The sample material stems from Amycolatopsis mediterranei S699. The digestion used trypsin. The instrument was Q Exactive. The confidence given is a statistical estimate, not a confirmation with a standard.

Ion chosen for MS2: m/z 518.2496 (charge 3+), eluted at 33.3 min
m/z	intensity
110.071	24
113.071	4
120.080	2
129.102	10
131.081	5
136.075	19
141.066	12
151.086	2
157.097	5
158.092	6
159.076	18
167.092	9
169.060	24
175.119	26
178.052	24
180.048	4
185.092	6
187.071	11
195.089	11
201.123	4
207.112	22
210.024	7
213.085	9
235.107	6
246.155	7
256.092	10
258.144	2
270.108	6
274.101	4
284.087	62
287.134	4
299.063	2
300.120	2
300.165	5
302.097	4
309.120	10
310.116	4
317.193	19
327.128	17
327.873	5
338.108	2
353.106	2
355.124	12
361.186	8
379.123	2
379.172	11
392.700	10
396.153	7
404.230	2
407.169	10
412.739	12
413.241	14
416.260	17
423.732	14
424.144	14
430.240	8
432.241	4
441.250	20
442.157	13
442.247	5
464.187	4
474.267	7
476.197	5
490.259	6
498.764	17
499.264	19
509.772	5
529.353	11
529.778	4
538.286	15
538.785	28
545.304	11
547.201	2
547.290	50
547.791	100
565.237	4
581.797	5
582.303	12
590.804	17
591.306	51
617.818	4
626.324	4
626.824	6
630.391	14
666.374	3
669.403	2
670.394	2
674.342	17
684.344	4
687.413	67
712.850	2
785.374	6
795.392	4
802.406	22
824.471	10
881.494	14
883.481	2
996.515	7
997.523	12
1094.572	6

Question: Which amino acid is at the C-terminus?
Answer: R, arginine.

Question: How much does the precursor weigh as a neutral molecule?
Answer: 1551.727 Da. Working: subtract the proton mass 1.00728 from the m/z, then multiply by 3.

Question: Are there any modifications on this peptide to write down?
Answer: No.

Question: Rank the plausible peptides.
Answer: EGDASPDGHGTLVAAR [99%]

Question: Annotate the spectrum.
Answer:
y1 175.12
y2 246.16
y3 317.19
y4 416.26
y6 630.39
y7 687.41
y8 824.47
y8^2 412.74
y9 881.49
y9^2 441.25
y10 996.52
y10^2 498.76
y11^2 547.29
y12^2 590.80
y13^2 626.32
b2 187.07
b3 302.10
y1-17 158.09
y3-17 300.17
y7-18 669.40
y8-17^2 404.23
y9-18^2 432.24
y11-18^2 538.29
y12-18^2 581.80
b2-18 169.06
b3-18 284.09
b4-18 355.12
b5-18 442.16
a2 159.08
a3 274.10
internal-SP-28 157.10
internal-GH-28 167.09
internal-SP 185.09
internal-GH 195.09
internal-PD 213.09
internal-PDG 270.11
internal-SPD 300.12
internal-DGH 310.12
internal-PDGH 407.17
internal-PDGHG 464.19
internal-PDGHGT 565.24
immonium H 110.07
y10^2 isotope 499.26
y13^2 isotope 626.82